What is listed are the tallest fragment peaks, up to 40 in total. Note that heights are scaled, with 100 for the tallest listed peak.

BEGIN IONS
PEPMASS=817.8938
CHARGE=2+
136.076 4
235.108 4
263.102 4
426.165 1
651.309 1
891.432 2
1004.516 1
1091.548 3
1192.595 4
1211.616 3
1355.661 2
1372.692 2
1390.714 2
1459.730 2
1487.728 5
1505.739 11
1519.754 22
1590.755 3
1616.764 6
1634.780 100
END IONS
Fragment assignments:
ion	m/z
y5	651.309
y11	1372.692
y12 +F	1519.754
b2 +DF	263.102
b3 +Y	426.165
b10	1211.616
b12 +FE	1487.728
y7-NH3	891.432
y8-NH3	1004.516
y9-NH3	1091.548
y10-NH3	1192.595
y11-NH3	1355.661
a2	235.108
a12	1459.730
p	1634.780
immonium Y	136.076
Top candidate: DFYTSITRARFEE
ID confidence: 99%
Mods: none | Elemental formula: C73H107N19O24 | Theoretical neutral mass: 1633.7736 Da | Precursor error: -0.4 ppm | Precursor neutral mass: 1633.773 Da | Termini: one end was not made by the enzyme | Order not fixed by the main ion series: T4-R8, A9-R10, F11-E12

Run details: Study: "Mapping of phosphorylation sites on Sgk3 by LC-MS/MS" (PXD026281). The sample was obtained from Homo sapiens. The study maps phosphorylation sites on recombinant human Sgk3 kinase purified from two expression hosts, insect Sf9 cells and human HEK 293T cells, to check stimulation loop, turn motif and hydrophobic motif phosphorylation. Each purified protein was digested with GluC and analysed by LC-MS/MS. Recorded for this sample: strain: HEK 293T cells (expression host); material: purified recombinant Sgk3 protein; extract: GluC digest. Digestion protease: Glu-C. Instrument for these spectra: Q Exactive. These are deconvoluted peaks, so an ion of higher charge, the precursor included, can appear at its 1+ m/z.